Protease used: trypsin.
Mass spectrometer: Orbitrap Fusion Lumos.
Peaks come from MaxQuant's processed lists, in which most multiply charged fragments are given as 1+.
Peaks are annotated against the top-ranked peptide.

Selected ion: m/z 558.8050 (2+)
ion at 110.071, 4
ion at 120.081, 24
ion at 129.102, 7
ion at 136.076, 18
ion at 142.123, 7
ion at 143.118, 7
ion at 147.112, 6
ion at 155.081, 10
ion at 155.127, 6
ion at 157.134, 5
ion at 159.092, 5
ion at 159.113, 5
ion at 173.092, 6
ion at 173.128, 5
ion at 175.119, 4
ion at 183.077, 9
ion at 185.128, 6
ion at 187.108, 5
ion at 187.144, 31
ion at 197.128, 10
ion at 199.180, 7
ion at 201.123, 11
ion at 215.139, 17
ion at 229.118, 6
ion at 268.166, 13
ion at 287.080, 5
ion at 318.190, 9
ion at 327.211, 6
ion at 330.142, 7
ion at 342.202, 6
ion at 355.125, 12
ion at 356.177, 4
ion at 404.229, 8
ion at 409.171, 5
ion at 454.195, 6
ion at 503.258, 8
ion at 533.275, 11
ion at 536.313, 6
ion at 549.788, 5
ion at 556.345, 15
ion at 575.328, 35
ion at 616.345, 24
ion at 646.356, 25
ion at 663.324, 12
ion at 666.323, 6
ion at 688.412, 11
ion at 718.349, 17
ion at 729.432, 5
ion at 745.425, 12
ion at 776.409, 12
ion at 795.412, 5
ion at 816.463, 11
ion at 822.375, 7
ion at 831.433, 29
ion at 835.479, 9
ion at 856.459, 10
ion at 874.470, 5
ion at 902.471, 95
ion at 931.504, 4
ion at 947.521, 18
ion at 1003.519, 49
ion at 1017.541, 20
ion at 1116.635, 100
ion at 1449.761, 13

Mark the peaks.
155.127 y(1), 327.211 y(3), 718.349 y(6), 831.433 y(7), 902.471 y(8), 1003.519 y(9), 215.139 b(2), 197.128 b(2)-H2O, 268.166 b(3)-H2O, 187.144 a(2), 120.081 imm. F

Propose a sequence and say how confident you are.
ITALDEFATK[Label:13C(6)15N(2)] - confident